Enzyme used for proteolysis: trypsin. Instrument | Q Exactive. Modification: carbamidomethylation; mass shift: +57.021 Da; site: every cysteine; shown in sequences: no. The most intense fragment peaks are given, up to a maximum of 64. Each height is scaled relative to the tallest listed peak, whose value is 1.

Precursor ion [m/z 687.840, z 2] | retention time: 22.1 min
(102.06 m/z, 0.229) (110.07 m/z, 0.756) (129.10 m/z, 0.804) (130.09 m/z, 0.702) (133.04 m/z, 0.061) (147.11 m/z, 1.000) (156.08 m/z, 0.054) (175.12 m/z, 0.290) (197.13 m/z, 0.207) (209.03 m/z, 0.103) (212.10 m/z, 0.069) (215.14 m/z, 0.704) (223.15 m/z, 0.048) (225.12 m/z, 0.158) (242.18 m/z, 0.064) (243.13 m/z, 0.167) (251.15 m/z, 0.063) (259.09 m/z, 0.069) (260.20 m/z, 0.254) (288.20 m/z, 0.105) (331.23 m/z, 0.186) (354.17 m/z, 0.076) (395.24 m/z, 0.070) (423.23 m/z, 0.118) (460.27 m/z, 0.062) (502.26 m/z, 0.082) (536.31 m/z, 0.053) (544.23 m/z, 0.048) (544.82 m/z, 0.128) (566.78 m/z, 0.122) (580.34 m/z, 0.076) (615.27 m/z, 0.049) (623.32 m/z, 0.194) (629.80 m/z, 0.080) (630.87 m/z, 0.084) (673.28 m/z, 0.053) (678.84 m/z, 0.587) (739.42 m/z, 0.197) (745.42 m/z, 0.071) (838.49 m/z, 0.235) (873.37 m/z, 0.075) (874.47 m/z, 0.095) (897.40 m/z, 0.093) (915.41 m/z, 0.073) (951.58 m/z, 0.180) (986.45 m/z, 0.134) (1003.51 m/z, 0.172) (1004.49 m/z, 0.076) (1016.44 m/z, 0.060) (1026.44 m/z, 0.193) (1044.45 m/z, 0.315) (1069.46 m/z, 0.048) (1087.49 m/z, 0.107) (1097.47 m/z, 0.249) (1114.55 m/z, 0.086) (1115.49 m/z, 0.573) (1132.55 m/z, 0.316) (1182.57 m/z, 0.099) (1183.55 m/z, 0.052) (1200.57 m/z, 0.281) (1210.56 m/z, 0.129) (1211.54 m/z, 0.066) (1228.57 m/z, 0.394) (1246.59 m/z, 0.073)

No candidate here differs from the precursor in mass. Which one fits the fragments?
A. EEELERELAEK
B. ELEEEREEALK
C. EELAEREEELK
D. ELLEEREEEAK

B.

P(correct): 99%
Peaks accounted for: a1 at 102.06, y1-H2O at 129.10, y1-NH3 at 130.09, y1 at 147.11, a2 at 215.14, b2-H2O at 225.12, y2-H2O at 242.18, b2 at 243.13, int(EE) at 259.09, y2 at 260.20, y3 at 331.23, b3-H2O at 354.17, y4 at 460.27, y8++ at 502.26, int(EEER) at 544.23, y9++ at 566.78, y10++ at 623.32, parent-H2O++ at 678.84, y6 at 745.42, b7-H2O at 897.40, b7 at 915.41, y8 at 1003.51, b8-H2O at 1026.44, b8 at 1044.45, a9 at 1087.49, b9-H2O at 1097.47, y9-H2O at 1114.55, b9 at 1115.49, y9 at 1132.55, a10 at 1200.57, b10-H2O at 1210.56, b10-NH3 at 1211.54, b10 at 1228.57